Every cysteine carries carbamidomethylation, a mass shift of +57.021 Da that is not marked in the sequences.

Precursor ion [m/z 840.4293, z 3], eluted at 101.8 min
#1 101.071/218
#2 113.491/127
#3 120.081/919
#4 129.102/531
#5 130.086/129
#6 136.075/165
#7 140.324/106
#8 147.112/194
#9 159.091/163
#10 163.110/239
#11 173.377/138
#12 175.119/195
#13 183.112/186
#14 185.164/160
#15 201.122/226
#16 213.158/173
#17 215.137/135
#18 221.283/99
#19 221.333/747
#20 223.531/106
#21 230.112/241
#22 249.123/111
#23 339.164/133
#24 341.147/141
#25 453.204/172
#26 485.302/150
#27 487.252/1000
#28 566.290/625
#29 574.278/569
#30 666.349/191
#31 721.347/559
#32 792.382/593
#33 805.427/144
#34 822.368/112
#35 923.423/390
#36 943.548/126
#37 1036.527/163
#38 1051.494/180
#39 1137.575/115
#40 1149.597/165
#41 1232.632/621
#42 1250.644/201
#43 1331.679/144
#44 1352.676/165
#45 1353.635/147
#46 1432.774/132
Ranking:
1) QVQNLVFHSLTVTQMAFSPNEK via the M+1 peak	outside chance, 35%
2) Q(deam)VQNLVFHSLTVTQMAFSPNEK	outside chance, 25%
3) QVQN(deam)LVFHSLTVTQMAFSPNEK	outside chance, 20%
4) QVQ(deam)NLVFHSLTVTQMAFSPNEK	outside chance, 5%
Source protein: Elongator complex protein 2 (ELP2, Q6IA86)
Protein positions: 606-627
Species: Homo sapiens
Measured neutral mass: 2518.266 Da (M+1 peak)
Fragment annotation for the leading candidate:
#1 101.071/218 a1+
#2 113.491/127 ?
#3 120.081/919 immonium F
#4 129.102/531 y1-H2O+
#5 130.086/129 y1-NH3+
#6 136.075/165 ?
#7 140.324/106 ?
#8 147.112/194 y1+
#9 159.091/163 ?
#10 163.110/239 ?
#11 173.377/138 ?
#12 175.119/195 ?
#13 183.112/186 int(SL-H2O)
#14 185.164/160 int(LV-CO)
#15 201.122/226 int(SL)
#16 213.158/173 int(LV)
#17 215.137/135 int(LT)
#18 221.283/99 ?
#19 221.333/747 ?
#20 223.531/106 ?
#21 230.112/241 int(TQ)
#22 249.123/111 ?
#23 339.164/133 b3-NH3+
#24 341.147/141 ?
#25 453.204/172 b4-NH3+
#26 485.302/150 ?
#27 487.252/1000 y4+
#28 566.290/625 b5-NH3+
#29 574.278/569 y5+
#30 666.349/191 ?
#31 721.347/559 y6+
#32 792.382/593 y7+
#33 805.427/144 ?
#34 822.368/112 ?
#35 923.423/390 y8+
#36 943.548/126 ?
#37 1036.527/163 b9-NH3+
#38 1051.494/180 y9+
#39 1137.575/115 y20-NH3++
#40 1149.597/165 b10-NH3+
#41 1232.632/621 ?
#42 1250.644/201 b11-NH3+
#43 1331.679/144 ?
#44 1352.676/165 ?
#45 1353.635/147 ?
#46 1432.774/132 ?

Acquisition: Sample organism: Homo sapiens. The peptides come from proteins digested with trypsin. Fragmentation was carried out by HCD.